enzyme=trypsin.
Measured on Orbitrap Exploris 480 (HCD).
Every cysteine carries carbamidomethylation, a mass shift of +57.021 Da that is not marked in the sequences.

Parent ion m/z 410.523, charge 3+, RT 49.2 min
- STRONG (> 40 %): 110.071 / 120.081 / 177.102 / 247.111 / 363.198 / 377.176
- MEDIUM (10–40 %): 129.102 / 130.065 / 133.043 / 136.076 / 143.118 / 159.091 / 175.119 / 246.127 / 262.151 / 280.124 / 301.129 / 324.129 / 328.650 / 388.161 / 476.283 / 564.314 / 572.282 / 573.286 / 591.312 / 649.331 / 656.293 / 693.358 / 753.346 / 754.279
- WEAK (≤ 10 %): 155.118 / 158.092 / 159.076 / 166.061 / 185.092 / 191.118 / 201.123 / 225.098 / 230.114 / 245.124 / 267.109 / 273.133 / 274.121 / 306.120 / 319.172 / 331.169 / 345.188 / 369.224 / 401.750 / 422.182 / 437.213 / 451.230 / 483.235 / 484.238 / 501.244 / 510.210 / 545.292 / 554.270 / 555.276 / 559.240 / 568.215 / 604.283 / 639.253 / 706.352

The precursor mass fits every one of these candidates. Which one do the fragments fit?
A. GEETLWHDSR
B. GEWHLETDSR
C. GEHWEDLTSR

GEHWEDLTSR, option C.

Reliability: 99%
Fragment assignments: 175.119 is y1 +R, 262.151 is y2 +S, 363.198 is y3 +T, 476.283 is y4 +L, 591.312 is y5 +D, 324.129 is b3 +GEH, 510.210 is b4 +W, 639.253 is b5 +E, 754.279 is b6 +D, 158.092 is y1-17, 245.124 is y2-17, 345.188 is y3-18, 306.120 is b3-18, 159.076 is a2, 568.215 is HWED internal, 110.071 is imm. H, 159.091 is imm. W